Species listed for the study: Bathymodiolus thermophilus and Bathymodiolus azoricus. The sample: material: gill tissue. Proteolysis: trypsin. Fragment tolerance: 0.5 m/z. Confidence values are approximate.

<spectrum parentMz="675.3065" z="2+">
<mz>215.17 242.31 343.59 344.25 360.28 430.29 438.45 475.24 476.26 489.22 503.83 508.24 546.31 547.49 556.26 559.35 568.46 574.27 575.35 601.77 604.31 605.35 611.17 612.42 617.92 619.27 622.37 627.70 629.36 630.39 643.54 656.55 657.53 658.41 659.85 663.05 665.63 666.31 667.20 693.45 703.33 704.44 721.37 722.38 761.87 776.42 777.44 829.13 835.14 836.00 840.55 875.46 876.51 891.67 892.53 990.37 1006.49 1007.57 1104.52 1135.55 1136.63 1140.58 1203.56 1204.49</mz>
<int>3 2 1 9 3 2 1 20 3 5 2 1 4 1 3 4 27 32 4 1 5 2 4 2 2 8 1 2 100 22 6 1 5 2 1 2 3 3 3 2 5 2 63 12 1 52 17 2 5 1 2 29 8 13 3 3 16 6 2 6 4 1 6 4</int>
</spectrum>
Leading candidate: DVEMVM(+15.99)PGDNVK
Est. probability: 99%
Other candidates: none in contention
Chemical formula: C55H92N14O21S2
Calculated monoisotopic mass: 1348.6003 Da
Precursor mass error: -1.4 ppm
Backbone bonds with an ion: 9 of 11
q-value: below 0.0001
Precursor neutral mass: 1348.598 Da
Residues the ladder does not order: P7-D9
Ion assignments:
y3	360.28
y6	629.36
y7	776.42
y8	875.46
y9	1006.49
y9++	503.83
y10	1135.55
y10++	568.46
y11++	617.92
b2	215.17
b3	344.25
b5	574.27
b6	721.37
b9	990.37
b10	1104.52
b11	1203.56
b5-H2O	556.26
b6-H2O	703.33
a5	546.31
b4 or y4	475.24
p-H2O++	666.31
b5 M+1	575.35
y6 M+1	630.39
b6-H2O M+1	704.44
b6 M+1	722.38
y7 M+1	777.44
y8 M+1	876.51
y9 M+1	1007.57
y10 M+1	1136.63
b11 M+1	1204.49